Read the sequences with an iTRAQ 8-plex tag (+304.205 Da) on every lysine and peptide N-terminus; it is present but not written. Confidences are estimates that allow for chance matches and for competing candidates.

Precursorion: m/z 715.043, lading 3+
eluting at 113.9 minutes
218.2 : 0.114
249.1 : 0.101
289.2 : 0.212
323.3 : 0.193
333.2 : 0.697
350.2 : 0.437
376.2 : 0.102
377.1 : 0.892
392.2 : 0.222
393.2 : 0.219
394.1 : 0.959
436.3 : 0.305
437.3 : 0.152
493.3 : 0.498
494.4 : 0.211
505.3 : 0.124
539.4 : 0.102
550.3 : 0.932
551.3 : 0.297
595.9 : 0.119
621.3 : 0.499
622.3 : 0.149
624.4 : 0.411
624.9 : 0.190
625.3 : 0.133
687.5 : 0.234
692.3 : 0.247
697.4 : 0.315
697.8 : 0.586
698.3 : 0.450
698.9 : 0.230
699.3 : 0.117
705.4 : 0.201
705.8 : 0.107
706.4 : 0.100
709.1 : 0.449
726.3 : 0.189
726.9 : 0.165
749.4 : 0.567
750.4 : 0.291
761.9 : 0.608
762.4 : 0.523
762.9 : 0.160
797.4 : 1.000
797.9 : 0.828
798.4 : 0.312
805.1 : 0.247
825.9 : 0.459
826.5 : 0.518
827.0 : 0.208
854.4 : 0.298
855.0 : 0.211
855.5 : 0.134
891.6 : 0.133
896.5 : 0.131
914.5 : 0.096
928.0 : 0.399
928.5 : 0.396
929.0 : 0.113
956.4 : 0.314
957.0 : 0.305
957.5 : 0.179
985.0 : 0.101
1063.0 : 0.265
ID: SISISVAGGGGGFGAAGGFGGR
Reliability: 0.99
Modifications: only the fixed ones | Elemental formula: C86[13C]7H147N28[15N]O29 | Share of listed intensity explained: 50% | Bonds covered: 15 of 21 | Species: Homo sapiens | Precursor neutral mass: 2142.107 Da | Order not fixed by the main ion series: S3-I4, S5-V6, A7-G11
Assigned peaks:
  289.2 y3
  392.2 b1
  436.3 y4
  493.3 y5
  494.4 y5 isotope
  505.3 b2
  550.3 y6
  551.3 y6 isotope
  595.9 b11++
  621.3 y7
  622.3 y7 isotope
  624.4 b12++
  687.5 b4-H2O
  692.3 y8
  697.8 b13++
  705.4 b4
  709.1 precursor-H2O+++
  726.3 b14++
  749.4 y9
  750.4 y9 isotope
  761.9 b15++
  797.4 b16++
  825.9 b17++
  854.4 b18++
  891.6 b6
  896.5 y10
  928.0 b19++
  956.4 b20++
  985.0 b21++

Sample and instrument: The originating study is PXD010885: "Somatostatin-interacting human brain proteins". Sample origin: Homo sapiens. The sample: material: brain frontal lobe extract; clinical group: non-dementia postmortem; extract: streptavidin affinity capture eluate with biotinylated somatostatin peptide baits; mixed baits: SST28, SST14, SST14Δ7–10 control. The digest was prepared with trypsin. Measured on Orbitrap Fusion ETD (CID). MS2 resolution: low (0.5 m/z tolerance).